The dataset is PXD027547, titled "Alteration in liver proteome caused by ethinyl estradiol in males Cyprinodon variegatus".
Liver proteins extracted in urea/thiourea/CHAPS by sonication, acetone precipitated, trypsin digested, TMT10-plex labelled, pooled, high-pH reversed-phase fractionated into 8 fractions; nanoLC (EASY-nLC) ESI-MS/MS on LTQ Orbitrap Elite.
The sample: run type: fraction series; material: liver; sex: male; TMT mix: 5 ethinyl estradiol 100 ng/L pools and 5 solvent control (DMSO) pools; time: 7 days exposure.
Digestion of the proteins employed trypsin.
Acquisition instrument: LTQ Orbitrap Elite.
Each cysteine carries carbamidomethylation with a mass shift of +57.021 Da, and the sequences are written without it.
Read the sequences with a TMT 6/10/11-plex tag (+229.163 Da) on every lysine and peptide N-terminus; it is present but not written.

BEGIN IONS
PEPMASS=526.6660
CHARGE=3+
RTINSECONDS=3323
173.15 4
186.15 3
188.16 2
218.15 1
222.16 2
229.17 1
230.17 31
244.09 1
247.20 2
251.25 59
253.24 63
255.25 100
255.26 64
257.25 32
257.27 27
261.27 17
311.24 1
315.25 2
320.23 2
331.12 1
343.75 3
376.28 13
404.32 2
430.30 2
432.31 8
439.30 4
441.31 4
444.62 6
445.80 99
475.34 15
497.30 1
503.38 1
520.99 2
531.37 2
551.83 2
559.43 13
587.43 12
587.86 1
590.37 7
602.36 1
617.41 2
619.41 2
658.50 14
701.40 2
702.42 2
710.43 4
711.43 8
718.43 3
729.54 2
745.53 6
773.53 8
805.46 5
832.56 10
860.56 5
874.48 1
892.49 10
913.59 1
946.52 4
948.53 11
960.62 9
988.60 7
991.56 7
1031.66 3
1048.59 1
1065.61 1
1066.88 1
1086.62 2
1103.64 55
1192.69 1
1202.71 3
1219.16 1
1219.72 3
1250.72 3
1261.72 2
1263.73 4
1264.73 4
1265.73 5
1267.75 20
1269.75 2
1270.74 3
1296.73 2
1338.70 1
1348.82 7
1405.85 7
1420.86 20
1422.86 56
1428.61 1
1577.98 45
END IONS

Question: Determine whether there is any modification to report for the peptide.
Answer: No, nothing to report.

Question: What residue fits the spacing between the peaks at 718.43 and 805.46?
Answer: The separation is 87.03, consistent with serine (S) at residue mass 87.03.

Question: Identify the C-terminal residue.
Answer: Lysine, K.

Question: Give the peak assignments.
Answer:
y1 +K	376.28
y2 +V	475.34
y3 +D	590.37
y4 +Q	718.43
y5 +S	805.46
y6 +S	892.49
y7 +V	991.56
b1 +K	587.43
b2^2 +V	343.75
b3 +S	773.53
b4 +S	860.56
b6 +QD	1103.64
b7 +V	1202.71
y4-NH3	701.40
y6-H2O	874.48
b6-NH3	1086.62
a1	559.43
a2	658.50
a3	745.53
a4	832.56
p-NH3^3	520.99
p	1577.98
cleaved tag	230.17

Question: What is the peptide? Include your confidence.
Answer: KVSSQDVK 99%